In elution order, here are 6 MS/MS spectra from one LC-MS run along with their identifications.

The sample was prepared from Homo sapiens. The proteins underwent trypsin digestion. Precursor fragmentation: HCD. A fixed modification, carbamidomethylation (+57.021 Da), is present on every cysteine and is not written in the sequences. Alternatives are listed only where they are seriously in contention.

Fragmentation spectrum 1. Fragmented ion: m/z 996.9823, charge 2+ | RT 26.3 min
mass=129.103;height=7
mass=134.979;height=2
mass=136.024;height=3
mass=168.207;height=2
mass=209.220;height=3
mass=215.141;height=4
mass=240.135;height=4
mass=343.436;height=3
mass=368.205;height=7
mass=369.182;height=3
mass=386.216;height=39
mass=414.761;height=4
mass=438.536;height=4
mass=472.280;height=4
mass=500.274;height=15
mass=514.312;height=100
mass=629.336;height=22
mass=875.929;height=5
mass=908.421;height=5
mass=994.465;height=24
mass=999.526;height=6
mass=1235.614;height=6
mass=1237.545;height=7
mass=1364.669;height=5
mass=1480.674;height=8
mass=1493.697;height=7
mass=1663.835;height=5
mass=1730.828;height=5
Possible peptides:
  IEKEEEQLSYDDPNRK, probability 90%
Monoisotopic mass: 1991.9436 Da | Share of listed intensity explained: 67%
Annotated peaks: y1-H2O = 129.103, a2 = 215.141, internal PNR = 368.205, a4 = 472.280, b4 = 500.274, y4 = 514.312, y5 = 629.336, y14 2+ = 875.929, y8 = 994.465, y10 = 1235.614, y11 = 1364.669, y12 = 1493.697

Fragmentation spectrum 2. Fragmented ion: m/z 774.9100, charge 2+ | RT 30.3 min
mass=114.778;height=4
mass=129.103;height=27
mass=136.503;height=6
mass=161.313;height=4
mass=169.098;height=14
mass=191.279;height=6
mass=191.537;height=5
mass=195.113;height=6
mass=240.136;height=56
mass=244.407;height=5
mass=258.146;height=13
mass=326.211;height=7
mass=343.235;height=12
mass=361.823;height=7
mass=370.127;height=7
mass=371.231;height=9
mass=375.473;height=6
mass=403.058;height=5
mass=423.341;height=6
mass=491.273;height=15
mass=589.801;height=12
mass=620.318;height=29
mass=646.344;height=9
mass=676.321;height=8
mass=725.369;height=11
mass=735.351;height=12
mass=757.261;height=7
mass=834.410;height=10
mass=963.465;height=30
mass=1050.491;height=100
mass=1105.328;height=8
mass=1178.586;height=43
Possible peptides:
  VSALKSEVDEMKGR, probability 99%
Monoisotopic mass: 1547.7977 Da | Share of listed intensity explained: 75%
Annotated peaks: b2-H2O = 169.098, b3-H2O = 240.136, b3 = 258.146, a4 = 343.235, b4 = 371.231, y4 = 491.273, y10 2+ = 589.801, y5 = 620.318, y11 2+ = 646.344, y13 2+ = 725.369, y6 = 735.351, y7 = 834.410, y8 = 963.465, y9 = 1050.491, y10 = 1178.586

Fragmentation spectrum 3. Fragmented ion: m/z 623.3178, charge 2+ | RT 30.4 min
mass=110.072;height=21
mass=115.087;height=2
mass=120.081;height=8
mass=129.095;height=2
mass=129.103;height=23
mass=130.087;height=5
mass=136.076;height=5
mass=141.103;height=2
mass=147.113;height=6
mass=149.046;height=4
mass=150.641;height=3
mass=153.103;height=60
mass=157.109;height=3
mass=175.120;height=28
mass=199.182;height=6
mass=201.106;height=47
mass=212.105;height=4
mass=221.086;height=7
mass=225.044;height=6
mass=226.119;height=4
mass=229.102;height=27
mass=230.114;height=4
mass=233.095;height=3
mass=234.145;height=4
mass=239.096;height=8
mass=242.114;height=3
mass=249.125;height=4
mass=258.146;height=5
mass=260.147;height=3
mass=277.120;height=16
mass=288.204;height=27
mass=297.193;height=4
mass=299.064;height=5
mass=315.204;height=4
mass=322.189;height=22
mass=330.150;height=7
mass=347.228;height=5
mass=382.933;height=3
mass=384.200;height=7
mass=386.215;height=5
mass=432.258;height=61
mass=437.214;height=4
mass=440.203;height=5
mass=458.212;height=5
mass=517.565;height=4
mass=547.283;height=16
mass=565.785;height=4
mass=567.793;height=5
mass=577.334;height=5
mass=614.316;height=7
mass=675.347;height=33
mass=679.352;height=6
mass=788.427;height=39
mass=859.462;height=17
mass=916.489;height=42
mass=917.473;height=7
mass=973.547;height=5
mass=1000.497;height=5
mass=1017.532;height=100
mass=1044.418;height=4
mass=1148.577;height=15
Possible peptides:
  PMTGAIQDGVTR, probability 99%
Monoisotopic mass: 1244.6183 Da | Share of listed intensity explained: 60%
Annotated peaks: y1-H2O = 157.109, y1 = 175.120, a2 = 201.106, internal TGA-H2O = 212.105, b2 = 229.102, internal TGA = 230.114, internal MT = 233.095, internal GVT = 258.146, b3 = 330.150, y4 = 432.258, b5-H2O = 440.203, b5 = 458.212, y5 = 547.283, y11-H2O 2+ = 565.785, precursor-H2O 2+ = 614.316, y6 = 675.347, y7 = 788.427, y8 = 859.462, y9 = 916.489, y10-NH3 = 1000.497, y10 = 1017.532, y11 = 1148.577

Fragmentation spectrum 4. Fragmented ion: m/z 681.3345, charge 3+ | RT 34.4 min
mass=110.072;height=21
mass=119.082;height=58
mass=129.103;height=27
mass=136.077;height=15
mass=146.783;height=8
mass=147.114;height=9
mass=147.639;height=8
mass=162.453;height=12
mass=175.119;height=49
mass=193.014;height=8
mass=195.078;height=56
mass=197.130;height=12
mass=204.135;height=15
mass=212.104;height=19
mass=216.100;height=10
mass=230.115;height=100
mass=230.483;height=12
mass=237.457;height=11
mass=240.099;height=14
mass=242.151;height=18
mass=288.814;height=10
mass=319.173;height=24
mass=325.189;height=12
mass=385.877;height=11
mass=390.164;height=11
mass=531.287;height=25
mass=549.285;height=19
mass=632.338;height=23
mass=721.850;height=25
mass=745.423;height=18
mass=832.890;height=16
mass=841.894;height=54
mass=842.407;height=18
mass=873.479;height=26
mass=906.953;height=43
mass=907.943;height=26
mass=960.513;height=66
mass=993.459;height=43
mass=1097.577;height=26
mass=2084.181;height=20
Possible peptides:
  TQLQEN(deam)ETHSQLTNLER, probability 98%
Monoisotopic mass: 2040.9712 Da | Share of listed intensity explained: 55%
Annotated peaks: Imm-H = 110.072, y1 = 175.119, b2-H2O = 212.104, internal SQ = 216.100, b2 = 230.115, internal QL = 242.151, b3-H2O = 325.189, y4 = 531.287, y9 2+ = 549.285, y5 = 632.338, y12 2+ = 721.850, y6 = 745.423, y14-NH3 2+ = 841.894, y7 = 873.479, y15 2+ = 906.953, y8 = 960.513, y9 = 1097.577

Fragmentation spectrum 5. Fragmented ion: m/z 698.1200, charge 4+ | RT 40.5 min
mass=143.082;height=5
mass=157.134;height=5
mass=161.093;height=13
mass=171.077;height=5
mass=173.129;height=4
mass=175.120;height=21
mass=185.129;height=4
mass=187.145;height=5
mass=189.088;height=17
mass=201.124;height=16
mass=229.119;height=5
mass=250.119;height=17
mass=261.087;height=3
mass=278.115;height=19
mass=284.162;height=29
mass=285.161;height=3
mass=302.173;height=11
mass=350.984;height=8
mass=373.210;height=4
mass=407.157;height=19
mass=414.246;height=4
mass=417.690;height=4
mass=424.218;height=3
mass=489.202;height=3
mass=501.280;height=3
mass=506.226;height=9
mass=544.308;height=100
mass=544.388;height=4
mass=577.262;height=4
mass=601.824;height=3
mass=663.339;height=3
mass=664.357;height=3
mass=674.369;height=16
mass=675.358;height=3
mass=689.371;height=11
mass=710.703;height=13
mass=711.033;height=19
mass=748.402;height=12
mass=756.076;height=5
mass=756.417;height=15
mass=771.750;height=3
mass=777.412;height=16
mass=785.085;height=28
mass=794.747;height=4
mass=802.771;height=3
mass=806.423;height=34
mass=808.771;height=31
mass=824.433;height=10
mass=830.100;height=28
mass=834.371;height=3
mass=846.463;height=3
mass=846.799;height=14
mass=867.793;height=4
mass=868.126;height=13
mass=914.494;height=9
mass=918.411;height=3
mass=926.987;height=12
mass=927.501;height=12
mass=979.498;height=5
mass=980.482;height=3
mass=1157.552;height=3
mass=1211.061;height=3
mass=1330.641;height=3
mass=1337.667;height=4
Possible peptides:
  TSLASSIGRPM(ox)TGAIQDGVTRPMTAVR, probability 90%
Monoisotopic mass: 2788.4324 Da | Share of listed intensity explained: 55%
Annotated peaks: internal LA-CO = 157.134, a2 = 161.093, b2-H2O = 171.077, internal SL-CO = 173.129, y1 = 175.120, internal LA = 185.129, b2 = 189.088, internal SL = 201.124, b3-H2O = 284.162, b3 = 302.173, b4 = 373.210, internal SIGR = 414.246, y10 2+ = 544.308, y11 2+ = 601.824, y6 = 674.369, y20 3+ = 710.703, y20 3+ isotope = 711.033, y21 3+ = 748.402, y22 3+ = 777.412, y23 3+ = 806.423, y24 3+ = 830.100, y25 3+ = 867.793, y8-NH3 = 914.494

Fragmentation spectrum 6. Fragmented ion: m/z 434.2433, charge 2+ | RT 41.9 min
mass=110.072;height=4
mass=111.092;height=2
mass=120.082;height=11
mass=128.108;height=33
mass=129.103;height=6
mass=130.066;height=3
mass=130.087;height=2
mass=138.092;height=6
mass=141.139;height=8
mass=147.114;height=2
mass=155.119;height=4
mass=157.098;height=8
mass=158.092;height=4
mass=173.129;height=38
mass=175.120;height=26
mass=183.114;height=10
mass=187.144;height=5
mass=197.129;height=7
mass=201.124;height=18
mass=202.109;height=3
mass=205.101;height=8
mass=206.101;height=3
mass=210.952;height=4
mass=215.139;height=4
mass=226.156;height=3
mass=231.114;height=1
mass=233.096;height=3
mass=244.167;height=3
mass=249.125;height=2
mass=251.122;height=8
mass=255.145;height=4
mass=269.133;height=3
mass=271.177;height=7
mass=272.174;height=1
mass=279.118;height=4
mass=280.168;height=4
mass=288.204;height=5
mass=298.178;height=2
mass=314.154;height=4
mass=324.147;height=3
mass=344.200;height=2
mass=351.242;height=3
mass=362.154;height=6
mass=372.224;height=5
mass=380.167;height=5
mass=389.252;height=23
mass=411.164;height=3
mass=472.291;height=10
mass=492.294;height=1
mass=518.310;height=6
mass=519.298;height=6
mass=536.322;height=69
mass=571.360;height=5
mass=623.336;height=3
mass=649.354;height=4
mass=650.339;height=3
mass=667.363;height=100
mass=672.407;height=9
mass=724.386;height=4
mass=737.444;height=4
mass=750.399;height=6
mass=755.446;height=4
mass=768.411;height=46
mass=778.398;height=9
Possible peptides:
  VTMFTIR, probability 99%
Monoisotopic mass: 866.4684 Da | Share of listed intensity explained: 72%
Annotated peaks: Imm-F = 120.082, y1-NH3 = 158.092, a2 = 173.129, y1 = 175.120, b2-H2O = 183.114, internal TI-CO = 187.144, internal TI-H2O = 197.129, b2 = 201.124, internal TM-CO = 205.101, internal TI = 215.139, internal FT-H2O = 231.114, internal TM = 233.096, internal FT = 249.125, internal MF-CO = 251.122, y2-NH3 = 271.177, internal MF = 279.118, y2 = 288.204, b3-H2O = 314.154, internal TMF-H2O = 362.154, y3-NH3 = 372.224, internal TMF = 380.167, y3 = 389.252, y4-H2O = 518.310, y4-NH3 = 519.298, y4 = 536.322, y5-H2O = 649.354, y5-NH3 = 650.339, y5 = 667.363, y6-H2O = 750.399, y6 = 768.411